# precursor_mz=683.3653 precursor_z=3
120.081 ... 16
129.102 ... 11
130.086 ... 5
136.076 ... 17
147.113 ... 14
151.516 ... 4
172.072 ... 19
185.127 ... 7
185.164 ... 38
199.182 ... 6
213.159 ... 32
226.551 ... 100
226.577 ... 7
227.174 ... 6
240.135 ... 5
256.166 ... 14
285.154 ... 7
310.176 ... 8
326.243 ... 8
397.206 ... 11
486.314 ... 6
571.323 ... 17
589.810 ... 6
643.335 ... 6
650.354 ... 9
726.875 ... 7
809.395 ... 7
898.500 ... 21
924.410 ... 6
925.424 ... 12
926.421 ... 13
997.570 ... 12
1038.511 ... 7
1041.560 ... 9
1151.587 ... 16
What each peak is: 147.11 is y1 +K | 310.18 is y2 +Y | 397.21 is y3 +S | 643.34 is y5 +FV | 1041.56 is y9 | 589.81 is y10^2 +H | 172.07 is b2 +GN | 285.15 is b3 +L | 129.10 is y1-H2O | 130.09 is y1-NH3 | 120.08 is F immonium | 136.08 is Y immonium
Suggested sequence: GNLQSLGLSHGELVFVSYK
Probability correct: 0.90
PTMs: none
Monoisotopic mass: 2047.0738 Da
Protein: Nuclear protein localization protein 4 (FOMPIDRAFT_1028149, S8G259)

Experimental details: Sampled organism(s): Fomitopsis pinicola. The digesting enzyme was trypsin. Instrument of acquisition: Orbitrap Exploris 480.